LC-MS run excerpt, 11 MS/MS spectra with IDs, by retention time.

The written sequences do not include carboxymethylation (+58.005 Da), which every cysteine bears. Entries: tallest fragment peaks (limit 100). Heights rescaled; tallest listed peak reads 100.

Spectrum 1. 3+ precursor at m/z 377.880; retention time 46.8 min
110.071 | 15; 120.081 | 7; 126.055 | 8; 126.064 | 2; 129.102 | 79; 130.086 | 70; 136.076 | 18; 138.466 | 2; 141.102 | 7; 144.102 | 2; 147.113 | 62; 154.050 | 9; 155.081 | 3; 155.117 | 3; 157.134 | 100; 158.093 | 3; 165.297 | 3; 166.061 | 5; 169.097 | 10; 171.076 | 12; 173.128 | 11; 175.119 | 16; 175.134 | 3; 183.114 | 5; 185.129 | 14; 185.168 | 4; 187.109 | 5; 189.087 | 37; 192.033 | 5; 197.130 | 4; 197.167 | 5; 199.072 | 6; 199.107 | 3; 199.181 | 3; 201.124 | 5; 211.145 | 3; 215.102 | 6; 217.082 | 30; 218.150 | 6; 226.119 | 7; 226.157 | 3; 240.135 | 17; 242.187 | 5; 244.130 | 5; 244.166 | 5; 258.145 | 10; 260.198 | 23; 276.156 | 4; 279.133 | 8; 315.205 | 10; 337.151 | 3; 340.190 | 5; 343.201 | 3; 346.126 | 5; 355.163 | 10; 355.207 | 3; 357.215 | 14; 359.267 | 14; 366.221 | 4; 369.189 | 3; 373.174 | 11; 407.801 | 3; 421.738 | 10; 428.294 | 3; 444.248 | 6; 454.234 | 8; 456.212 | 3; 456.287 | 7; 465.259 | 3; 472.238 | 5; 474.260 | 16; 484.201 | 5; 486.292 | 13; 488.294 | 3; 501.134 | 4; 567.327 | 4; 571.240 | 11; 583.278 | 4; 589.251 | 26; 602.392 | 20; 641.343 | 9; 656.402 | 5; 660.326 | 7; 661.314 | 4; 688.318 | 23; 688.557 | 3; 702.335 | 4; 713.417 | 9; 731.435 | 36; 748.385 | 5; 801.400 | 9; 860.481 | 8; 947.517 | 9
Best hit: ALSEEKDVLK (confident, 99%)
Modifications: none | Elemental formula: C49H86N12O18 | Protein: Centrosomal protein of 55 kDa (CEP55, Q53EZ4) | Residues whose order the peaks leave open: A1-L2, K6-D7
Annotation: [(129.102, "y1-H2O"), (130.086, "y1-NH3"), (147.113, "y1"), (157.134, "a2"), (173.128, "LS-CO internal"), (183.114, "LS-H2O internal"), (185.129, "b2"), (187.109, "DV-CO internal"), (189.087, "SE-CO internal"), (199.072, "SE-H2O internal"), (201.124, "LS internal"), (215.102, "DV internal"), (217.082, "SE internal"), (240.135, "EK-H2O internal"), (242.187, "y2-H2O"), (244.130, "KD internal"), (244.166, "a3"), (258.145, "EK internal"), (260.198, "y2"), (343.201, "KDV internal"), (346.126, "SEE internal"), (355.163, "EKD-H2O internal"), (357.215, "y6-H2O++"), (359.267, "y3"), (366.221, "y6++"), (373.174, "EKD internal"), (421.738, "y7-H2O++"), (456.287, "y4-H2O"), (465.259, "y8-H2O++"), (474.260, "y8++"), (602.392, "y5"), (713.417, "y6-H2O"), (731.435, "y6"), (860.481, "y7"), (947.517, "y8")]

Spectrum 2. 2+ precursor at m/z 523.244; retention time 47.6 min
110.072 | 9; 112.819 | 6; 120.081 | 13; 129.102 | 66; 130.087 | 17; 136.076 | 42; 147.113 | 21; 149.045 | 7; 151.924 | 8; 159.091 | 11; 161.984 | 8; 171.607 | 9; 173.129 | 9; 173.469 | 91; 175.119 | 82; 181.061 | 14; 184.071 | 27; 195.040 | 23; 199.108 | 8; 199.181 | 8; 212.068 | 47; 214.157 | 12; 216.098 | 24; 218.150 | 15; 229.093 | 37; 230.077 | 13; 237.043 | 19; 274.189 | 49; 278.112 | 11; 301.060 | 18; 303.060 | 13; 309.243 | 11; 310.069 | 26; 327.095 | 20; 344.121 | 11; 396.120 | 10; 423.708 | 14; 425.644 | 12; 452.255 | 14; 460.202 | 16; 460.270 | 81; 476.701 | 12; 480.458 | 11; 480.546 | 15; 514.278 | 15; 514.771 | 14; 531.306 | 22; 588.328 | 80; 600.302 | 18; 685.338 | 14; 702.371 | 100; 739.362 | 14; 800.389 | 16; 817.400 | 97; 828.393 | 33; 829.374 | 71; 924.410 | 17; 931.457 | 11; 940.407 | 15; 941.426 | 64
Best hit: NNDNGAWVR (confident, 99%)
Modifications: none | Elemental formula: C43H64N16O15 | Protein: Cell surface hyaluronidase CEMIP2 (CEMIP2, Q9UHN6) | Residues whose order the peaks leave open: none
Annotation: [(159.091, "imm W"), (175.119, "y1"), (212.068, "b2-NH3"), (229.093, "b2"), (230.077, "ND internal"), (274.189, "y2"), (327.095, "b3-NH3"), (344.121, "b3"), (460.270, "y3"), (514.278, "y4-NH3"), (531.306, "y4"), (588.328, "y5"), (685.338, "y6-NH3"), (702.371, "y6"), (817.400, "y7")]

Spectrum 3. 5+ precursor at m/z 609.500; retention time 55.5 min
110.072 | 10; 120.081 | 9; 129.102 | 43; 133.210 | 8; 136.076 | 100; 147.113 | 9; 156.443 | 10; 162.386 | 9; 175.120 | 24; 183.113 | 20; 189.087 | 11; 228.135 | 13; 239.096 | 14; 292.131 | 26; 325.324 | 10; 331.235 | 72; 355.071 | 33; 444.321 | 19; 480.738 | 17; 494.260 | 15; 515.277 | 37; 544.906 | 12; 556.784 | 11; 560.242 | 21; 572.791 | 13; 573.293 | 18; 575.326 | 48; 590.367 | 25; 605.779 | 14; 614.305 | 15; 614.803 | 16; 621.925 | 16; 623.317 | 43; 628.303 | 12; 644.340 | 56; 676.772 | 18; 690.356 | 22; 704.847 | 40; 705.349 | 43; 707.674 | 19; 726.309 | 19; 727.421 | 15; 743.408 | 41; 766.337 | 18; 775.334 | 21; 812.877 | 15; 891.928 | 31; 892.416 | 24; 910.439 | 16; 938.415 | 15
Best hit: KQATTNVYQVQTGSEYTDTSNHSSLKR (fairly confident, 90%)
Modifications: none | Elemental formula: C127H203N39O48 | Protein: ARF GTPase-activating protein GIT2 (GIT2, Q14161) | Residues whose order the peaks leave open: K1-N6, Y8-Q11, T12-E15, T19-N21, S23-K26
Annotation: [(110.072, "imm H"), (120.081, "b2-H2O++"), (136.076, "imm Y"), (175.120, "y1"), (189.087, "TS internal"), (228.135, "QV internal"), (292.131, "YQ internal"), (515.277, "y9++"), (572.791, "y10++"), (573.293, "y10++ 13C"), (590.367, "y5"), (614.305, "y11-H2O++"), (614.803, "y11-NH3++"), (623.317, "y11++"), (644.340, "b6"), (704.847, "y12++"), (705.349, "y12++ 13C"), (727.421, "y6"), (743.408, "b7"), (891.928, "y16++")]

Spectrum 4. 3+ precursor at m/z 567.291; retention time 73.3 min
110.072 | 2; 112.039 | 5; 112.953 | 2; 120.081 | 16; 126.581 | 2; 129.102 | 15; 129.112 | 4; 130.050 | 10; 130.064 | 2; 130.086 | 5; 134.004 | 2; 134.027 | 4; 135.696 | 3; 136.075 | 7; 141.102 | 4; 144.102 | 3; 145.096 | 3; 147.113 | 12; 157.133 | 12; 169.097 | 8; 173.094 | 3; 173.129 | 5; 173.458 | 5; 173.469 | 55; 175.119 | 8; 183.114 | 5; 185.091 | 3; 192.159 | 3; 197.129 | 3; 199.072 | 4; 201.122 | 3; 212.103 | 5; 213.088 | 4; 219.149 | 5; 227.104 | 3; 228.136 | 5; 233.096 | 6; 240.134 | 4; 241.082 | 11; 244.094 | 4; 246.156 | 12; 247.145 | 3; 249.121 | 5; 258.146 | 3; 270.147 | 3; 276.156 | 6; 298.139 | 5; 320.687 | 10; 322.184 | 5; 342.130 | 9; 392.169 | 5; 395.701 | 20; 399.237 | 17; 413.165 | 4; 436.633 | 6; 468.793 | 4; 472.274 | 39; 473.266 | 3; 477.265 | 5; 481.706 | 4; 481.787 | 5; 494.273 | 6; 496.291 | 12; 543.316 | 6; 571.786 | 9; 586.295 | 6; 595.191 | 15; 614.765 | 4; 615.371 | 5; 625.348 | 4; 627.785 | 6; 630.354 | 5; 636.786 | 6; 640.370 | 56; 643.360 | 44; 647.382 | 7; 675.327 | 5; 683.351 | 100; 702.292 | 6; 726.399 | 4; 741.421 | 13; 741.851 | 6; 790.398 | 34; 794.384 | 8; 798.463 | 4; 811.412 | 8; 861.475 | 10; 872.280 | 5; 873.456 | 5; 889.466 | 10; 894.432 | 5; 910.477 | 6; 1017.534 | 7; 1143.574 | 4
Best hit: RLEPFM(ox)VQPNPEAR (confident, 99%)
Modifications: oxidation on M6 | Elemental formula: C74H118N22O22S | Protein: Tubby-related protein 3 (TULP3, O75386) | Residues whose order the peaks leave open: R1-E3, N10-E12
Annotation: [(120.081, "imm F"), (129.112, "a1"), (175.119, "y1"), (240.134, "b4-NH3++"), (246.156, "y2"), (298.139, "PEA internal"), (322.184, "b5++"), (392.169, "PFM(ox) internal"), (395.701, "b6++"), (399.237, "b3"), (496.291, "b4"), (586.295, "y5"), (625.348, "b5-H2O"), (643.360, "b5"), (683.351, "y6"), (726.399, "b6-CH4SO"), (790.398, "b6"), (794.384, "y7-NH3"), (811.412, "y7"), (861.475, "a7"), (889.466, "b7"), (910.477, "y8"), (1017.534, "b8")]

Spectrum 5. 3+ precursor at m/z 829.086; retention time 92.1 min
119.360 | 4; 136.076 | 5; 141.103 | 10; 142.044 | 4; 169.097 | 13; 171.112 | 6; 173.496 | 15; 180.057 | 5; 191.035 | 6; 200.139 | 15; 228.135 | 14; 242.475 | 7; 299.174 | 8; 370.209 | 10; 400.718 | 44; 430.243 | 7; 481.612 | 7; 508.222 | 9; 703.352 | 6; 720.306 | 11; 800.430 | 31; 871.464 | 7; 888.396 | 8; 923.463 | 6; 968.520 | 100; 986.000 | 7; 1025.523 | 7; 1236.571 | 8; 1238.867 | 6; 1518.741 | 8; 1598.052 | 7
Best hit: NLAAFPASHDPDPAIPAPTATPSAR (fairly confident, 90%)
Modifications: none | Elemental formula: C110H169N31O35 | Protein: Misshapen-like kinase 1 (MINK1, Q8N4C8) | Residues whose order the peaks leave open: N1-L2, F5-D12, P13-I15, P18-T21, P22-R25
Annotation: [(141.103, "PA-CO internal"), (169.097, "PA internal"), (200.139, "a2"), (228.135, "b2"), (299.174, "b3"), (370.209, "b4"), (400.718, "y8++"), (430.243, "y4"), (800.430, "y8"), (871.464, "y9"), (968.520, "y10"), (1236.571, "b12")]

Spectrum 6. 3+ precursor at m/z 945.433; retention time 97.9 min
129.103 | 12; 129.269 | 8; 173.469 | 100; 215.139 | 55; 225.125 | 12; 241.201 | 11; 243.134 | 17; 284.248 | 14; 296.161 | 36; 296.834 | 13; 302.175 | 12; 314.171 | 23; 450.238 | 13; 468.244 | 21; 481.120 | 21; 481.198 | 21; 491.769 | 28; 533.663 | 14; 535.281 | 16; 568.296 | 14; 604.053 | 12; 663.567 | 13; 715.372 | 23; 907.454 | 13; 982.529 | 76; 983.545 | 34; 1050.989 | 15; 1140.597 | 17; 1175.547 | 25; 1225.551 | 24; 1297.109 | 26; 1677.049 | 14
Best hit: EIAATCSGTEWGQSSGAASPGLFQAGHR (fairly confident, 90%)
Modifications: only the fixed ones | Elemental formula: C119H180N36O43S | Protein: Protein numb homolog (NUMB, P49757) | Residues whose order the peaks leave open: E1-I2, T5-S7, G8-E10, W11-A17, P20-L22, Q24-R28
Annotation: [(215.139, "a2"), (225.125, "b2-H2O"), (243.134, "b2"), (296.161, "b3-H2O"), (314.171, "b3"), (468.244, "b5-H2O"), (491.769, "y9++"), (535.281, "y10++"), (568.296, "y5"), (715.372, "y6"), (907.454, "y18++"), (982.529, "y9"), (1050.989, "y21++"), (1140.597, "y11"), (1225.551, "y24++")]

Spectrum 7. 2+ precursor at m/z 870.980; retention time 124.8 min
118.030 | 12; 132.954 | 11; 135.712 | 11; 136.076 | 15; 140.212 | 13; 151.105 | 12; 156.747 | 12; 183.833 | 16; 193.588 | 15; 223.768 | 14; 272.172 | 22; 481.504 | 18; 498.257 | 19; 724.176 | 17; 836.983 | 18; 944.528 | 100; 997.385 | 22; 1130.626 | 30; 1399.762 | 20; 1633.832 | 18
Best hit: ILDPTASVPSVFIEPR (fairly confident, 90%)
Modifications: none | Elemental formula: C80H129N19O24 | Protein: UPF0606 protein KIAA1549 (KIAA1549, Q9HCM3) | Residues whose order the peaks leave open: I1-D3, P4-A6, S7-V8, P9-E14, P15-R16
Annotation: [(272.172, "y2"), (944.528, "y8"), (1130.626, "y10"), (1399.762, "y13")]

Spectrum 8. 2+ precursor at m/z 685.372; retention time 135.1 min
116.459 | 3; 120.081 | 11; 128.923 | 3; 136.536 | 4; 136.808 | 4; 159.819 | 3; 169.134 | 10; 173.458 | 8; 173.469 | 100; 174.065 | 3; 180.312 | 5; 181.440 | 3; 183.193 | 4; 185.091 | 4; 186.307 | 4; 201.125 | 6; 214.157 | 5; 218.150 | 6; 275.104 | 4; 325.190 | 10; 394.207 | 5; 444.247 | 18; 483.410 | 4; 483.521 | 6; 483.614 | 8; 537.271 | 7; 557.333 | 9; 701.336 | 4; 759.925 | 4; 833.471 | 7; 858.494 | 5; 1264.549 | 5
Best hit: (pyro)-QTPVQYLLPEAK (fairly confident, 90%)
Modifications: cyclisation to pyroglutamate on the N-terminus | Elemental formula: C64H100N14O19 | Protein: Carboxy-terminal domain RNA polymerase II polypeptide A small phosphatase 1 (CTDSP1, Q9GZU7) | Residues whose order the peaks leave open: Q1-Q5, Y6-L7, P9-E10, A11-K12
Annotation: [(185.091, "a2"), (201.125, "y2-NH3"), (218.150, "y2"), (325.190, "PVQ internal"), (444.247, "y4"), (537.271, "b5"), (557.333, "y5"), (833.471, "y7")]

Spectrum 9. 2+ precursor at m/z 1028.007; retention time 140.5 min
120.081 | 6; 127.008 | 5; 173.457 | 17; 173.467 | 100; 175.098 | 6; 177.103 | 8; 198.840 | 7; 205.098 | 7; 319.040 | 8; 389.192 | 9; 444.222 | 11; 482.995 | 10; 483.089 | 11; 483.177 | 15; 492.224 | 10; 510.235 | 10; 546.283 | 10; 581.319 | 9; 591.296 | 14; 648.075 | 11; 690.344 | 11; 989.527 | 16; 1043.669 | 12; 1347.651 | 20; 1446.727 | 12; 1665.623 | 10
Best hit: GFGFTVVGGDEPDEFLQIK (fairly confident, 90%)
Modifications: none | Elemental formula: C95H139N21O30 | Protein: Membrane-associated guanylate kinase, WW and PDZ domain-containing protein 1 (MAGI1, Q96QZ7) | Residues whose order the peaks leave open: G1-F2, G3-T5, G8-E11, P12-K19
Annotation: [(120.081, "imm F"), (177.103, "a2"), (205.098, "b2"), (492.224, "b5-H2O"), (510.235, "b5"), (591.296, "b6-H2O"), (989.527, "y8"), (1347.651, "y12"), (1446.727, "y13")]

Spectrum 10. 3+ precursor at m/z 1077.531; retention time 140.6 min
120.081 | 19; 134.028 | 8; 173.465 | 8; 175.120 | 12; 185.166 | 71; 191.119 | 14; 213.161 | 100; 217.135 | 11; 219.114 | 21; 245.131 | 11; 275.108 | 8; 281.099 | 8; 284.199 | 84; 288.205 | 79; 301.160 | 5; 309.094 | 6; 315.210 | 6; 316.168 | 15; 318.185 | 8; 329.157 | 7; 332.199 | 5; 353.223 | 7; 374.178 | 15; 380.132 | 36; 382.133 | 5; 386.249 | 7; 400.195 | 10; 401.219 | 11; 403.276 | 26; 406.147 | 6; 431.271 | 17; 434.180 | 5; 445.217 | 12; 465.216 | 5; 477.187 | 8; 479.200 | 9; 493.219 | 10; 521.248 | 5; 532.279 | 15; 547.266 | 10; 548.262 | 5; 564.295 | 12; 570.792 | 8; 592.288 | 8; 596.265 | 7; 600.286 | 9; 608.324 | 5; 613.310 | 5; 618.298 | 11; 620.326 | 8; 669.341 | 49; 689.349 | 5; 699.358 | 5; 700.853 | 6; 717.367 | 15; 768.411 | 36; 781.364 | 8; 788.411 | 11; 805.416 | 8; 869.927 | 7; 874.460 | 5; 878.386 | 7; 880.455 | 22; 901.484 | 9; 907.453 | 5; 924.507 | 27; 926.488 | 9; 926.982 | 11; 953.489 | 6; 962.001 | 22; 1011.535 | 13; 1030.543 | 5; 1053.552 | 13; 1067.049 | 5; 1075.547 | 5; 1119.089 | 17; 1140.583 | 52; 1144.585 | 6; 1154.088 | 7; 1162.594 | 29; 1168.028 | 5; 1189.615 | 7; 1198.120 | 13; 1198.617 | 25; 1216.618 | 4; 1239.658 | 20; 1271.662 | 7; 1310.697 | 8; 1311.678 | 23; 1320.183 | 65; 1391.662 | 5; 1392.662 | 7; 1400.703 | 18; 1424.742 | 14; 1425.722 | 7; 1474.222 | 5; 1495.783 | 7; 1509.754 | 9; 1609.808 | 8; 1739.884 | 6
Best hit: LVAFCPFASSQVALENANAVSEGVVHEDLR (confident, 99%)
Modifications: only the fixed ones | Elemental formula: C141H220N38O47S | Protein: Nucleolar protein 56 (NOP56, O00567) | Residues whose order the peaks leave open: L1-V2, G23-V24, E27-D28
Annotation: [(120.081, "imm F"), (175.120, "y1"), (185.166, "a2"), (191.119, "AF-CO internal"), (213.161, "b2"), (217.135, "PF-CO internal"), (219.114, "AF internal"), (245.131, "PF internal"), (281.099, "FC-CO internal"), (284.199, "b3"), (288.205, "y2"), (309.094, "FC internal"), (316.168, "PFA internal"), (318.185, "VAF internal"), (380.132, "AFC internal"), (403.276, "a4"), (406.147, "FCP internal"), (431.271, "b4"), (477.187, "AFCP internal"), (479.200, "VAFC internal"), (532.279, "y4"), (564.295, "a5"), (570.792, "y10++"), (592.288, "b5"), (618.298, "PFASSQ internal"), (620.326, "y11++"), (669.341, "y5"), (689.349, "b6"), (768.411, "y6"), (805.416, "y15++"), (869.927, "y16++"), (907.453, "b8"), (924.507, "y8"), (926.488, "y17++"), (953.489, "y18-NH3++"), (962.001, "y18++"), (1011.535, "y19++"), (1053.552, "y9"), (1067.049, "y20-NH3++"), (1075.547, "y20++"), (1119.089, "y21++"), (1140.583, "y10"), (1154.088, "y22-NH3++"), (1162.594, "y22++"), (1189.615, "y23-NH3++"), (1198.120, "y23++"), (1198.617, "y23++ 13C"), (1239.658, "y11"), (1271.662, "y24++"), (1310.697, "y12"), (1311.678, "y25-NH3++"), (1320.183, "y25++"), (1391.662, "y26-H2O++"), (1400.703, "y26++"), (1424.742, "y13"), (1474.222, "y27++"), (1495.783, "y14"), (1509.754, "y28++"), (1609.808, "y15")]

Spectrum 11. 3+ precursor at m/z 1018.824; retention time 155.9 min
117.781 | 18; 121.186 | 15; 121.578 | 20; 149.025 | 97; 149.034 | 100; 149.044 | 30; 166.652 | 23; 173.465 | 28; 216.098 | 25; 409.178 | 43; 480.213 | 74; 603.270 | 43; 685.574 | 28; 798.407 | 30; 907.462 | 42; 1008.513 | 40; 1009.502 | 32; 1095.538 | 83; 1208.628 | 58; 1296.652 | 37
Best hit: TEDSGLQTQVIAAATQCALSTSQLVACTK (fairly confident, 90%)
Modifications: only the fixed ones | Elemental formula: C125H212N34O50S2 | Protein: Talin-1 (TLN1, Q9Y490) | Residues whose order the peaks leave open: T1-L6, Q7-A18, S22-V25, C27-K29
Annotation: [(216.098, "SQ internal"), (409.178, "y3"), (480.213, "y4"), (603.270, "b6"), (907.462, "y8"), (1008.513, "y9"), (1095.538, "y10"), (1208.628, "y11"), (1296.652, "b13-H2O")]

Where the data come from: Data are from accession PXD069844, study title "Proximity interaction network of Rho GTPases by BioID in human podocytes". The sample was taken from Homo sapiens. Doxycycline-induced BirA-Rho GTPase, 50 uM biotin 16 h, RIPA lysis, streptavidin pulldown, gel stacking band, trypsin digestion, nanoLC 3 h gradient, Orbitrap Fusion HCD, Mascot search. Conditions of this sample: material: immortalized podocytes, streptavidin pulldown; treatment: BioID bait Rac1; genotype: nucleotide-free mutant. Proteolysis: trypsin. Recorded on Orbitrap Fusion.